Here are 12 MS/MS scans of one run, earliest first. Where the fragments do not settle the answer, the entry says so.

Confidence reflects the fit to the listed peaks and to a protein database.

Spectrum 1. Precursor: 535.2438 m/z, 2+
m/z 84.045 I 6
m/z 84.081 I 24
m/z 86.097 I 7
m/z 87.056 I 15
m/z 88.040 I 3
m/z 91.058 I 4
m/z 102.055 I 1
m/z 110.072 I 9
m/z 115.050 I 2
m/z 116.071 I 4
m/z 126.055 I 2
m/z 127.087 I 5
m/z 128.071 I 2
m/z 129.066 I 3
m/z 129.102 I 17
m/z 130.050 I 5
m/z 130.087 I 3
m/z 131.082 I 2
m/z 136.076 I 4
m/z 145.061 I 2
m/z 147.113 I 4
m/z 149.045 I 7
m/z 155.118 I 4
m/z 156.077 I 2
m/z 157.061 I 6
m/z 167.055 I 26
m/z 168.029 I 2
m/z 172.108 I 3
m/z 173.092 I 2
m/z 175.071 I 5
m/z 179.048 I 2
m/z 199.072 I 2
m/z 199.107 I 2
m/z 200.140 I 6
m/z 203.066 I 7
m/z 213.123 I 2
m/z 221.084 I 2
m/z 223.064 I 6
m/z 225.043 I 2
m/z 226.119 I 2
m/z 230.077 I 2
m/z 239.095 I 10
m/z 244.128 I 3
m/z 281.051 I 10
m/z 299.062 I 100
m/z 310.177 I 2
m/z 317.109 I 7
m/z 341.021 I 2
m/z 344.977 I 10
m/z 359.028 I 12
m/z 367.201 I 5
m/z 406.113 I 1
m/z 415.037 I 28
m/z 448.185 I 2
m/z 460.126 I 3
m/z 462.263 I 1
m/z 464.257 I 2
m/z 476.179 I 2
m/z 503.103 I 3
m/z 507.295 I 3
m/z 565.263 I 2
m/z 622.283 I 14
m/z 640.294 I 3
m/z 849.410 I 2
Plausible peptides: {"SDNIGTDGYK": "probable"}
Annotation: 147.113 -> y1 +K, 310.177 -> y2 +Y, 367.201 -> y3 +G, 640.294 -> y6 +GTD, 203.066 -> b2 +SD, 317.109 -> b3 +N, 129.102 -> y1-H2O, 130.087 -> y1-NH3, 565.263 -> y5-H2O, 622.283 -> y6-H2O, 849.410 -> y8-H2O, 175.071 -> a2, 84.081 -> K-NH3 immonium, 86.097 -> L/I immonium, 87.056 -> N immonium, 88.040 -> D immonium, 136.076 -> Y immonium

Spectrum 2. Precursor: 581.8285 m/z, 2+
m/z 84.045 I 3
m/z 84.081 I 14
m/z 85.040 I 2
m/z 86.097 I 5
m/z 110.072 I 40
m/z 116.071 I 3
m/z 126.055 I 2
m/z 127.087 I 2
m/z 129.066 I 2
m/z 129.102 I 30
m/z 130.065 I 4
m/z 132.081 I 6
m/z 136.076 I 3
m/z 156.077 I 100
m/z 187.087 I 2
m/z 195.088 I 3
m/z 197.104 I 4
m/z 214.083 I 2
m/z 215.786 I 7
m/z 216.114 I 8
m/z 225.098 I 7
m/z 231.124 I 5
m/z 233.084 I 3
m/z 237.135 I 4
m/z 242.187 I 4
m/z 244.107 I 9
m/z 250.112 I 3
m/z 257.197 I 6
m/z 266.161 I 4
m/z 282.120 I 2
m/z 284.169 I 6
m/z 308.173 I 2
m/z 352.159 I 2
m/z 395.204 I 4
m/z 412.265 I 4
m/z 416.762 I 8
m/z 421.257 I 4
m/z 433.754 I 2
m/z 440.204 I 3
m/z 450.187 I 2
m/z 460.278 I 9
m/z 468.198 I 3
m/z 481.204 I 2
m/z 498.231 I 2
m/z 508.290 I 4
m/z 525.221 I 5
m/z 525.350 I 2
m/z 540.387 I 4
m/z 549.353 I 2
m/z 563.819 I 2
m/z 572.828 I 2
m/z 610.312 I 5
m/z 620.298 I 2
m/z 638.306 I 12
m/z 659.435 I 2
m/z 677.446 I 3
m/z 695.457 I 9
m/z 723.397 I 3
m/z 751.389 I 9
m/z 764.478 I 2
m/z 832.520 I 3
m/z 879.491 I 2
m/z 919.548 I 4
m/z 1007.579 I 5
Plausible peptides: {"GWSHGLIKKH": "confident"}
Annotation: 156.077 -> y1 +H, 284.169 -> y2 +K, 412.265 -> y3 +K, 525.350 -> y4 +I, 695.457 -> y6 +GL, 832.520 -> y7 +H, 416.762 -> y7^2, 919.548 -> y8 +S, 460.278 -> y8^2, 244.107 -> b2 +GW, 468.198 -> b4 +SH, 525.221 -> b5 +G, 638.306 -> b6 +L, 751.389 -> b7 +I, 879.491 -> b8 +K, 1007.579 -> b9 +K, 266.161 -> y2-H2O, 450.187 -> b4-H2O, 620.298 -> b6-H2O, 216.114 -> a2, 440.204 -> a4, 610.312 -> a6, 723.397 -> a7, 572.828 -> precursor-H2O^2, 195.088 -> internal HG, 197.104 -> internal SH-CO, 225.098 -> internal SH, 242.187 -> internal IK, 257.197 -> internal KK, 282.120 -> internal SHG, 308.173 -> internal HGL, 395.204 -> internal SHGL, 421.257 -> internal HGLI, 84.081 -> K-NH3 immonium, 86.097 -> L/I immonium, 110.072 -> H immonium

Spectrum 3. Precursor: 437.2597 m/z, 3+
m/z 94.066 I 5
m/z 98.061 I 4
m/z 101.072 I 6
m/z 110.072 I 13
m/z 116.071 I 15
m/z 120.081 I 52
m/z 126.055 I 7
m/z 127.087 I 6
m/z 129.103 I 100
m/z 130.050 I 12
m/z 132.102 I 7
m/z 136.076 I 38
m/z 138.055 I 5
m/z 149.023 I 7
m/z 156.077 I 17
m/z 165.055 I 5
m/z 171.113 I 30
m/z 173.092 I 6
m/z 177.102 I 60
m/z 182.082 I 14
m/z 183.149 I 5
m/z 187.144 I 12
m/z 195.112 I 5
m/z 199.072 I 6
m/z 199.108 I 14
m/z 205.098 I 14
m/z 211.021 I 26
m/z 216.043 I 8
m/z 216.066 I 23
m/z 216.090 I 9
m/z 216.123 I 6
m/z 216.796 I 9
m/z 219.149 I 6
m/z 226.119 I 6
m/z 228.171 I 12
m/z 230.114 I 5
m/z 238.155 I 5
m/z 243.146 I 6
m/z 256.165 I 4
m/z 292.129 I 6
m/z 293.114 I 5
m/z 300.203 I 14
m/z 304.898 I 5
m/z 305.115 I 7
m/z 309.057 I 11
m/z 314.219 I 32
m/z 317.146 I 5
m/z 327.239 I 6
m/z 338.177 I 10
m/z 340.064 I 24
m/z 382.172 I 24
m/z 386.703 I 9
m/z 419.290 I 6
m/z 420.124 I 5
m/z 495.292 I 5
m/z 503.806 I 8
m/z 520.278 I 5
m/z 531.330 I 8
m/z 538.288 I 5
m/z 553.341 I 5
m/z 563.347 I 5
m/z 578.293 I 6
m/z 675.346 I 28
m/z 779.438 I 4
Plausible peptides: {"GFVKVVKNKQY": "probable"}
Annotation: 182.082 -> y1 +Y, 779.438 -> y6, 503.806 -> y8^2 +KV, 553.341 -> y9^2 +V, 205.098 -> b2 +GF, 531.330 -> b5 +VKV, 292.129 -> y2-H2O, 293.114 -> y2-NH3, 495.292 -> y8-NH3^2, 177.102 -> a2, 327.239 -> internal VKV, 101.072 -> Q immonium, 120.081 -> F immonium, 136.076 -> Y immonium

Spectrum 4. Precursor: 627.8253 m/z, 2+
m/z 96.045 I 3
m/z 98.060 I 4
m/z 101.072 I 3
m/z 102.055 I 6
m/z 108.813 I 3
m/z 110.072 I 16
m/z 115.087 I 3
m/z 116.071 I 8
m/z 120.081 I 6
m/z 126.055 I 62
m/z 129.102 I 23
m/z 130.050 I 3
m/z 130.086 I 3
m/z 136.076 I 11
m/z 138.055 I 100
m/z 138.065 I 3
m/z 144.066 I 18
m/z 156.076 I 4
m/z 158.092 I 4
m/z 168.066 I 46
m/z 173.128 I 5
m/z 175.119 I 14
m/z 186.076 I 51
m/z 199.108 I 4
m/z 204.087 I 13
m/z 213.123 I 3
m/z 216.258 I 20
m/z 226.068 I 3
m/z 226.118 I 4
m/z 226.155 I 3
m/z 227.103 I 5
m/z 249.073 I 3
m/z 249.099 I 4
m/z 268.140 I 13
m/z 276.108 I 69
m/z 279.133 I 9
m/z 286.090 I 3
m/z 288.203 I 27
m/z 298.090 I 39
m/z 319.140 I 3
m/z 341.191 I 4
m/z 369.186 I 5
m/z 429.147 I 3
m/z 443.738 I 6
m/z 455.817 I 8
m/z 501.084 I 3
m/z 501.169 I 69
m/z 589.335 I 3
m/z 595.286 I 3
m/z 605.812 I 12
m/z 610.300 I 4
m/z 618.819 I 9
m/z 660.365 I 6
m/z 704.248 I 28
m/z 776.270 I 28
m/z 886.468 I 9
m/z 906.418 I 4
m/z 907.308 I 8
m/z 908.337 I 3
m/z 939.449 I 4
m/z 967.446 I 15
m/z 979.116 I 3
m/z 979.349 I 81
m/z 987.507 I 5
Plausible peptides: {"[Gln->pyro-Glu]-QRTPEATAEIR": "probable"}
Annotation: 175.119 -> y1 +R, 288.203 -> y2 +I, 589.335 -> y5 +TAE, 660.365 -> y6 +A, 886.468 -> y8 +PE, 443.738 -> y8^2, 987.507 -> y9 +T, 268.140 -> b2 +[Gln->pyro-Glu]-QR, 369.186 -> b3 +T, 595.286 -> b5 +PE, 967.446 -> b9, 158.092 -> y1-NH3, 341.191 -> a3, 939.449 -> a9, 618.819 -> precursor-H2O^2, 101.072 -> Q immonium, 102.055 -> E immonium

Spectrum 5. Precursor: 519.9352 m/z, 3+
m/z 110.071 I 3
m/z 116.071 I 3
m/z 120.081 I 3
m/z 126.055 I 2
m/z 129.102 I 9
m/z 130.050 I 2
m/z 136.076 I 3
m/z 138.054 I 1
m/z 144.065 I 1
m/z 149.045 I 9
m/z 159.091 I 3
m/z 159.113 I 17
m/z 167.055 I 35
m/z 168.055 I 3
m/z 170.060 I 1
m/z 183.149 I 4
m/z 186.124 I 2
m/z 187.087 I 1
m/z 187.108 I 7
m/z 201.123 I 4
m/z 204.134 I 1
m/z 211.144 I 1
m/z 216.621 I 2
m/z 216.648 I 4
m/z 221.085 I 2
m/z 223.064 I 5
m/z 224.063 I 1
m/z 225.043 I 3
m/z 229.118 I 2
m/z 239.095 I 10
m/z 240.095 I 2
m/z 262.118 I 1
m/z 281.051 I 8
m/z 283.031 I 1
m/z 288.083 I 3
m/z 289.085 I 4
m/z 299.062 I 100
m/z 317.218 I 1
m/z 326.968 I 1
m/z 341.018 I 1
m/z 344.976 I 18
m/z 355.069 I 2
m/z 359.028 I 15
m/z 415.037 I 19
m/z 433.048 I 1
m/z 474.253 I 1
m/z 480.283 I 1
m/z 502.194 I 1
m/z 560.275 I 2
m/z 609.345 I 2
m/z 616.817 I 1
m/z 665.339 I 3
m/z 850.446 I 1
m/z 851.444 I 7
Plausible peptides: {"VEPIGDGPKYNPSGK": "probable"}
Annotation: 204.134 -> y2 +GK, 474.253 -> y9^2, 560.275 -> y11^2 +GD, 616.817 -> y12^2 +I, 665.339 -> y13^2 +P, 229.118 -> b2 +VE, 129.102 -> y1-H2O, 186.124 -> y2-H2O, 187.108 -> y2-NH3, 201.123 -> a2, 136.076 -> Y immonium

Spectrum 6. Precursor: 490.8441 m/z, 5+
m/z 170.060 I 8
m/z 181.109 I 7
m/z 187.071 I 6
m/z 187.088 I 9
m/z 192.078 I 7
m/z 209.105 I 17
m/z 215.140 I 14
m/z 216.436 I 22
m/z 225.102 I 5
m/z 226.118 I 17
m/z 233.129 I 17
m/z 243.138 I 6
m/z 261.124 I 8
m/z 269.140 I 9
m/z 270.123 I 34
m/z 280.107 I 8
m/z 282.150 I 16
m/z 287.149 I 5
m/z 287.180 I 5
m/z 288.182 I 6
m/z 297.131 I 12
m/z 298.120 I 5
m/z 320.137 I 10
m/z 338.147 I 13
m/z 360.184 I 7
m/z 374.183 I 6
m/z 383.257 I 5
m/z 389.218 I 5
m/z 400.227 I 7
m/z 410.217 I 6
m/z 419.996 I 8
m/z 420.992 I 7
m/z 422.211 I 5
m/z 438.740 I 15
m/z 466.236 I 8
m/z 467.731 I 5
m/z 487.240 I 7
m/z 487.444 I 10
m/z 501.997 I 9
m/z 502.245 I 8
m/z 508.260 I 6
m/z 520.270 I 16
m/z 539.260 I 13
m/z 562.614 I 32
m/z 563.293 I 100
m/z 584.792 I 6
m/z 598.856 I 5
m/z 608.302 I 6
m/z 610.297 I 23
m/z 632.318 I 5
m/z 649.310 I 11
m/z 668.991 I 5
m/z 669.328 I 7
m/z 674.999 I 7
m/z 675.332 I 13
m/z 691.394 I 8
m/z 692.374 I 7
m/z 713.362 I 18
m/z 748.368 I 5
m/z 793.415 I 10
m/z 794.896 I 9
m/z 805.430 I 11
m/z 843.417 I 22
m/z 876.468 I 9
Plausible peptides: {"QWIEAHPYKEEYANKPQRY": "confident"}
Annotation: 466.236 -> y3 +QRY, 563.293 -> y4 +P, 282.150 -> y4^2, 691.394 -> y5 +K, 805.430 -> y6 +N, 876.468 -> y7 +A, 438.740 -> y7^2, 520.270 -> y8^2 +Y, 584.792 -> y9^2 +E, 649.310 -> y10^2 +E, 713.362 -> y11^2 +K, 794.896 -> y12^2 +Y, 843.417 -> y13^2 +P, 562.614 -> y13^3, 608.302 -> y14^3 +H, 674.999 -> y16^3 +EA, 297.131 -> b2-H2O, 298.120 -> b2-NH3, 410.217 -> b3-H2O, 539.260 -> b4-H2O, 610.297 -> b5-H2O, 374.183 -> b6-H2O^2, 287.149 -> a2, 400.227 -> a3, 487.240 -> precursor-H2O^5, 487.444 -> precursor-NH3^5, 181.109 -> internal AH-CO, 209.105 -> internal AH, 226.118 -> internal PQ, 233.129 -> internal PY-CO, 261.124 -> internal PY, 320.137 -> internal EAH-H2O, 338.147 -> internal EAH, 389.218 -> internal PYK, 675.332 -> y16^3 13C

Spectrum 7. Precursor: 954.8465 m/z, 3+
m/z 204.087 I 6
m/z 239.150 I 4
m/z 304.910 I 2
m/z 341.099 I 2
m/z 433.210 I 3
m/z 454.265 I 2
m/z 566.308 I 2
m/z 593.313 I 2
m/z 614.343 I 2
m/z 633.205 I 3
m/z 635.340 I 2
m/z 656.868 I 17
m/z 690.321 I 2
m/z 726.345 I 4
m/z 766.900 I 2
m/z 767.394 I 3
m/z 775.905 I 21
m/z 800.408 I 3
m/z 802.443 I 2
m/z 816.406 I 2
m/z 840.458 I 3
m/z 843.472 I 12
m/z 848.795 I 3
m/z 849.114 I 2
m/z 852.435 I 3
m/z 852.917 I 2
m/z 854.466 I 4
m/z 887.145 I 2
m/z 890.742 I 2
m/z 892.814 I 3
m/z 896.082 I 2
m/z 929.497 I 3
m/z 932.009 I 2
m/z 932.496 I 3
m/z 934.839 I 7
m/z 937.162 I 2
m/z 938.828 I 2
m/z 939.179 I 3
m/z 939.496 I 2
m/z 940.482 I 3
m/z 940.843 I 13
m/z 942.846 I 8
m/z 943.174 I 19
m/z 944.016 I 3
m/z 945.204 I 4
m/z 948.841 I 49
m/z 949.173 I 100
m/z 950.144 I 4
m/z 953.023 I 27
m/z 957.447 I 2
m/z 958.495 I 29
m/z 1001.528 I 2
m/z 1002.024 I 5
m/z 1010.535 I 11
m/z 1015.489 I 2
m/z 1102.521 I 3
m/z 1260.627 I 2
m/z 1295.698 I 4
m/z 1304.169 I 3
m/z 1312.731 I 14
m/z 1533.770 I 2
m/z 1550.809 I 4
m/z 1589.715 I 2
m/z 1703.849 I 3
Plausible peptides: {"VRSLKGSDDIRAHDSPKIRSWRPW": "probable"}
Annotation: 1312.731 -> y10, 656.868 -> y10^2, 953.023 -> y15^2, 1010.535 -> y16^2 +D, 1304.169 -> y22^2, 843.472 -> b8, 958.495 -> b9 +D, 614.343 -> b11^2 +IR, 1550.809 -> b14 +AHD, 775.905 -> b14^2, 932.009 -> b17^2 +SPK, 1295.698 -> y10-NH3, 944.016 -> y15-H2O^2, 1001.528 -> y16-H2O^2, 1002.024 -> y16-NH3^2, 239.150 -> b2-NH3, 940.482 -> b9-H2O, 1533.770 -> b14-NH3, 766.900 -> b14-H2O^2, 767.394 -> b14-NH3^2, 948.841 -> precursor-H2O^3, 949.173 -> precursor-NH3^3

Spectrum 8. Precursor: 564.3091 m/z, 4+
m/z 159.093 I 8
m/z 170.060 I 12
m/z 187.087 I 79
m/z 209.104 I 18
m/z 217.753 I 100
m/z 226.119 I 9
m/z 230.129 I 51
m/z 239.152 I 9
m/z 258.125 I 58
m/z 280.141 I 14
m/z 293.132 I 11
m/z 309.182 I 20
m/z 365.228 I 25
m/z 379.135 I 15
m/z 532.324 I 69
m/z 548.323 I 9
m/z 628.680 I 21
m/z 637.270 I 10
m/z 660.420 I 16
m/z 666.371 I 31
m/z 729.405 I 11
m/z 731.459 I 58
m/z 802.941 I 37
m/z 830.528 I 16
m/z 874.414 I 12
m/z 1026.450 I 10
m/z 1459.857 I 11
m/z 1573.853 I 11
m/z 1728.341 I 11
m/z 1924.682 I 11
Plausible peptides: {"AWIAAHPQKEEYVAKPLRF": "probable"}
Annotation: 532.324 -> y4, 660.420 -> y5 +K, 731.459 -> y6 +A, 830.528 -> y7 +V, 802.941 -> y13^2, 628.680 -> y16^3 +AAH, 666.371 -> y17^3 +I, 258.125 -> b2 +AW, 230.129 -> a2, 209.104 -> internal AH, 226.119 -> internal PQ, 280.141 -> internal AAH, 159.093 -> W immonium

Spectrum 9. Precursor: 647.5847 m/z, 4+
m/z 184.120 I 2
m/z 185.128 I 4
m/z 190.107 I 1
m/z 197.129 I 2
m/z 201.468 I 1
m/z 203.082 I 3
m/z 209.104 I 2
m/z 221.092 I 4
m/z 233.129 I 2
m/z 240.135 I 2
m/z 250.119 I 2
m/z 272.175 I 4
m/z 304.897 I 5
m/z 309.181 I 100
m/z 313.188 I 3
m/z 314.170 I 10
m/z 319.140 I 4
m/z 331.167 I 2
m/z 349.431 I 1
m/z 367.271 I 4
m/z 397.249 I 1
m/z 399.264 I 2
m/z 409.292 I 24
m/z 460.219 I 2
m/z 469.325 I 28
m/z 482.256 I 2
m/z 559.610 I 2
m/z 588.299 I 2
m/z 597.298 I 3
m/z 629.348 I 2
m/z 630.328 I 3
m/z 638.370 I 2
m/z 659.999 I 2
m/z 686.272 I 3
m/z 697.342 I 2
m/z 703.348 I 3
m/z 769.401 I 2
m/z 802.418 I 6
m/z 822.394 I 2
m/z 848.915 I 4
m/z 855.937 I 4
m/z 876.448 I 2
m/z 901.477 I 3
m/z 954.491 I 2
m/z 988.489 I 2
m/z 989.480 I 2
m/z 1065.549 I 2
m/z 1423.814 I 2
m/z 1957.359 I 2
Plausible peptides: {"ALQWIAAHPYKDEYVVKQQHY": "probable"}
Annotation: 319.140 -> y2 +HY, 703.348 -> y5 +KQQ, 802.418 -> y6 +V, 901.477 -> y7 +V, 597.298 -> y9^2 +EY, 848.915 -> y13^2, 988.489 -> y16^2 +AAH, 185.128 -> b2 +AL, 313.188 -> b3 +Q, 588.299 -> y9-H2O^2

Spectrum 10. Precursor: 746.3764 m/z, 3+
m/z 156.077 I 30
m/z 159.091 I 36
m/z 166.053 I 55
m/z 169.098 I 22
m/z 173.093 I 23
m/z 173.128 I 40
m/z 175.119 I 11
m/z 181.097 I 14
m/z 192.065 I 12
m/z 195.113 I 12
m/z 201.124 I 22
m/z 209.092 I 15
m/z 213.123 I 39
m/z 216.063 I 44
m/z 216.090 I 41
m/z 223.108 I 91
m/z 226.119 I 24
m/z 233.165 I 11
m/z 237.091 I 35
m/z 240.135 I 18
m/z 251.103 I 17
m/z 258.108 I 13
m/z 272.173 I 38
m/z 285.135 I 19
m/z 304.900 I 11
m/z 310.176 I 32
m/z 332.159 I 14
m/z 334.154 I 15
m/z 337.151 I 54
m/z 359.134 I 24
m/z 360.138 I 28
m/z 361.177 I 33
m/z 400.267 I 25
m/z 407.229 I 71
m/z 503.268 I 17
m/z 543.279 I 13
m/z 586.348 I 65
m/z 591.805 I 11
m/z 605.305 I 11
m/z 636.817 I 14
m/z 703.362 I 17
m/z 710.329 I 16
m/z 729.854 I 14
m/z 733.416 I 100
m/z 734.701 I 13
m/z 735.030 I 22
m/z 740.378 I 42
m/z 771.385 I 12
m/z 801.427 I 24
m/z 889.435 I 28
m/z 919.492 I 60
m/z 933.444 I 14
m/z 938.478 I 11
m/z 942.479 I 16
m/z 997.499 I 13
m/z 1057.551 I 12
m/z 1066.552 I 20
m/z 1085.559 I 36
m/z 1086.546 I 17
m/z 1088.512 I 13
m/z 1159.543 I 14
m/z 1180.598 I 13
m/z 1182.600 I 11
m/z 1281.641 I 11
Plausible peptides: {"EPQEDKTKTNFWFWKPR": "confident"}
Annotation: 175.119 -> y1 +R, 272.173 -> y2 +P, 400.267 -> y3 +K, 586.348 -> y4 +W, 733.416 -> y5 +F, 919.492 -> y6 +W, 1066.552 -> y7 +F, 1180.598 -> y8 +N, 1281.641 -> y9 +T, 703.362 -> y16^3, 997.499 -> y15-NH3^2, 209.092 -> b2-H2O, 337.151 -> b3-H2O, 740.378 -> precursor-H2O^3, 159.091 -> W immonium

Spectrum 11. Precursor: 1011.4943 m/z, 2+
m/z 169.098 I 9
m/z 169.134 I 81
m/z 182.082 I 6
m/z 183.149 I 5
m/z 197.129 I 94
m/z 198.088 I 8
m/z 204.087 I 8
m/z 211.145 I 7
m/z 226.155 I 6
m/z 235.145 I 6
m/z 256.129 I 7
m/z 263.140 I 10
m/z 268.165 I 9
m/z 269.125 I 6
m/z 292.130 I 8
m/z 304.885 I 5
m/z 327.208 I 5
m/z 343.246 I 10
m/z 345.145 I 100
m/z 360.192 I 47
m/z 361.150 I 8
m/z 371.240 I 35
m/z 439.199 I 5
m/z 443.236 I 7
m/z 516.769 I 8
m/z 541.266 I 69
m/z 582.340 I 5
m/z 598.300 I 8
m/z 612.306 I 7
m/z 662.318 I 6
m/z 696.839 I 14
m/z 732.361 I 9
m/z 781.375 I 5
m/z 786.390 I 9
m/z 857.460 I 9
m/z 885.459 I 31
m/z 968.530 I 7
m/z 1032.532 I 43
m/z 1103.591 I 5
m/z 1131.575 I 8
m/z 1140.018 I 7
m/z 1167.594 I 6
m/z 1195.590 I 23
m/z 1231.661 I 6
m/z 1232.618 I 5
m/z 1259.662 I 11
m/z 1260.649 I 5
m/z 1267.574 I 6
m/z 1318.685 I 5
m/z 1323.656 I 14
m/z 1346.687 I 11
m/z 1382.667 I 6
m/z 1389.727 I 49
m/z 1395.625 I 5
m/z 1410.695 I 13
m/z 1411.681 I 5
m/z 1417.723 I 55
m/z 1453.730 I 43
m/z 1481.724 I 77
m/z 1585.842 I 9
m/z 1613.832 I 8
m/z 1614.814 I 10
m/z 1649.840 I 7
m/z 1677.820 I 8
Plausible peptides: {"RTIPNGM[Oxidation]VFYQSAPVYY": "confident"}
Annotation: 182.082 -> y1 +Y, 345.145 -> y2 +Y, 541.266 -> y4 +PV, 612.306 -> y5 +A, 371.240 -> b3 +RTI, 582.340 -> b5 +PN, 786.390 -> b7 +GM[Oxidation], 885.459 -> b8 +V, 443.236 -> b8^2, 1032.532 -> b9 +F, 516.769 -> b9^2, 1195.590 -> b10 +Y, 598.300 -> b10^2, 1323.656 -> b11 +Q, 1410.695 -> b12 +S, 1481.724 -> b13 +A, 1677.820 -> b15 +PV, 968.530 -> b9-CH4SO, 1259.662 -> b11-CH4SO, 1346.687 -> b12-CH4SO, 696.839 -> b12-H2O^2, 1417.723 -> b13-CH4SO, 732.361 -> b13-H2O^2, 781.375 -> b14-NH3^2, 343.246 -> a3, 1167.594 -> a10, 1453.730 -> a13, 1649.840 -> a15, 169.098 -> internal AP, 169.134 -> internal PV-CO, 183.149 -> internal IP-CO, 197.129 -> internal PV, 211.145 -> internal IP, 235.145 -> internal VY-CO, 256.129 -> internal SAP, 263.140 -> internal VY, 268.165 -> internal APV, 269.125 -> internal PNG, 292.130 -> internal YQ, 360.192 -> internal PVY, 439.199 -> internal FYQ

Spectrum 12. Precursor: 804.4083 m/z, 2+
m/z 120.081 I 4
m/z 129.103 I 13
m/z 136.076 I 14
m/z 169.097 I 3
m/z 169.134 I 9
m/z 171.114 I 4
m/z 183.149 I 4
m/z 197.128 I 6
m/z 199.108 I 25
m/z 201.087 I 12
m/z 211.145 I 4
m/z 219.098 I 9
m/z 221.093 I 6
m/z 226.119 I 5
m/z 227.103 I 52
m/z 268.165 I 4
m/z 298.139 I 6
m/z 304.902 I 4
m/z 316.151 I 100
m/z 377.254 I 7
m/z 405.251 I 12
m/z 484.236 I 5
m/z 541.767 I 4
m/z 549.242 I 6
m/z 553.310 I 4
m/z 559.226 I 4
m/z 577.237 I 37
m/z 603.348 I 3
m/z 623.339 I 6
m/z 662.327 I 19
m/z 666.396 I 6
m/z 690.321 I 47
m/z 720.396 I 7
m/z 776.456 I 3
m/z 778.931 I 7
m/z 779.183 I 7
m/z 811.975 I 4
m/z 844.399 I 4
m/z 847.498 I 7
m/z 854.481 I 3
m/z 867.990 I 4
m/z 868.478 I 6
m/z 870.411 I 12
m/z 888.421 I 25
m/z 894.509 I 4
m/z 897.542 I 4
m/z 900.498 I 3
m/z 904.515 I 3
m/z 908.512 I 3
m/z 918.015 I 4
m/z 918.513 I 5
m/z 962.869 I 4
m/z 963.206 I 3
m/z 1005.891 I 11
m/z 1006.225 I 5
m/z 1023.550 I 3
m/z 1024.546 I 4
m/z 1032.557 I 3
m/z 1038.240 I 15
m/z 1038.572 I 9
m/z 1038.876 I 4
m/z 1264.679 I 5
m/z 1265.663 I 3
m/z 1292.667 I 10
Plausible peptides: {"[Gln->pyro-Glu]-QPSGSHIPTPPPIPEA": "possible", "[Gln->pyro-Glu]-QPSGSHLPTPPPIPEA": "possible"}
Annotation, taking the likeliest candidate: 219.098 -> y2 +EA, 316.151 -> y3 +P, 623.339 -> y6 +PPI, 720.396 -> y7 +P, 577.237 -> b6, 690.321 -> b7 +I, 888.421 -> b9 +PT, 541.767 -> b11^2 +PP, 1292.667 -> b13 +PI, 201.087 -> y2-H2O, 298.139 -> y3-H2O, 559.226 -> b6-H2O, 870.411 -> b9-H2O, 484.236 -> b10-H2O^2, 549.242 -> a6, 662.327 -> a7, 171.114 -> internal PT-CO, 183.149 -> internal IP-CO, 199.108 -> internal PT, 211.145 -> internal IP, 227.103 -> internal PE, 405.251 -> internal PPPI, 603.348 -> internal PTPPPI

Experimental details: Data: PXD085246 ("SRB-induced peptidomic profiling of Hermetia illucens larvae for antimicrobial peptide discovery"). The sample was obtained from Hermetia illucens. The study looks for antimicrobial peptides that black soldier fly larvae make when challenged with the sulfate-reducing bacterium Desulfovibrio vulgaris. Fifth-instar larvae injected with D. vulgaris were compared with untreated control larvae by peptidomics, and upregulated peptides were screened as antimicrobial candidates. The sample: material: whole larvae; time: fifth-instar larvae, 24 h after challenge; treatment: untreated control; extract: 8 M urea lysate, ultrafiltration filtrate (peptides). No protease was added before measurement. MS2 spectra: HCD, acquired on Q Exactive HF-X.